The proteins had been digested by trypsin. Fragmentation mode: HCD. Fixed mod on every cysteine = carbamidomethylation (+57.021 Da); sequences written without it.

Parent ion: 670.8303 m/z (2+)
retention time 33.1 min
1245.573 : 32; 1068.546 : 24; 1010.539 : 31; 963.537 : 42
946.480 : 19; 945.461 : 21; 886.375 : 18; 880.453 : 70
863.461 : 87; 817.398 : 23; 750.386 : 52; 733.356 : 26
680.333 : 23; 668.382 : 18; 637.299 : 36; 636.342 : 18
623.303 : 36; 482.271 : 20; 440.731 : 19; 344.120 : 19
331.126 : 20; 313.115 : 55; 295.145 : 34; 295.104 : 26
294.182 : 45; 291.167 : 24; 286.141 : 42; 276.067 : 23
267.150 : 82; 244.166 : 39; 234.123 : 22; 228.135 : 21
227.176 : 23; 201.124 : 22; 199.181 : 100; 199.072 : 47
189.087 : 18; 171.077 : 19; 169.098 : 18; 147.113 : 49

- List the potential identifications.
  {"ESNFLNNDIFK": 0.99}

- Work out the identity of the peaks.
  y_7 (863.461); b_3-H2O (313.115); y_6 (750.386); y_1 (147.113); b_2-H2O (199.072); y_2 (294.182); y_8 (1010.539); y_6-NH3 (733.356); b_3 (331.126); int(NND) (344.120); y_5 (636.342); a_2 (189.087)
Looks chimeric with: IICDTYGGWGAHGGGAFSGK (3+, m/z 670.98): b_2 (227.176); y_3 (291.167); y_9 (817.398); y_11 (945.461); y_14 (1245.573)